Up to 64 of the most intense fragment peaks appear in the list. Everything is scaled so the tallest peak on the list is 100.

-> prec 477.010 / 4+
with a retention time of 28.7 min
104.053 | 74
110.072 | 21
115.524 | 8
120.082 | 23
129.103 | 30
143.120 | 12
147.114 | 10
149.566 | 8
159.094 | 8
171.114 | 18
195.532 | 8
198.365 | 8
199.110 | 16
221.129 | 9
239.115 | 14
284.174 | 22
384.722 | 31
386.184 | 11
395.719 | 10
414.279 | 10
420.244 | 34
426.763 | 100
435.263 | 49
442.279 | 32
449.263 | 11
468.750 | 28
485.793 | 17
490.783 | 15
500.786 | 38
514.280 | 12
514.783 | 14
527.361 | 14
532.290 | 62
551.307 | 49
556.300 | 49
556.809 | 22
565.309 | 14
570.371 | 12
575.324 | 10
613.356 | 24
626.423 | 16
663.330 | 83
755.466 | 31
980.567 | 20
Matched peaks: Imm-M at 104.05; Imm-H at 110.07; Imm-F at 120.08; y1-18 at 129.10; y1 at 147.11; y2 at 284.17; int. FTH at 386.18; b8^2+ at 449.26; y4-18 at 514.28; b9^2+ at 514.78; y4 at 532.29; b10-18^2+ at 556.30; b10^2+ at 565.31; y5 at 663.33
Proposed peptide: RVLKDDGIMTIMFTHK
ID confidence: 0.90
Other candidates: nothing close
Mods: none
Molecular formula: C84H141N23O23S2
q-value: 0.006
Observed mass: 1904.011 Da
Order not fixed by the main ion series: R1-I8, F13-T14

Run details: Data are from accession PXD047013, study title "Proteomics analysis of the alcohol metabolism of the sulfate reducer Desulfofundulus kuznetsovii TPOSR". Species sampled: Desulfofundulus sp. TPOSR. Sample details: strain: TPOSR (DSM 110707); genome: GCF_011393055.1; material: cells; treatment: lactate (20 mM) as electron donor; time: mid-exponential phase. Enzymatic digestion was performed using trypsin. Measured on Orbitrap Exploris 480 (HCD).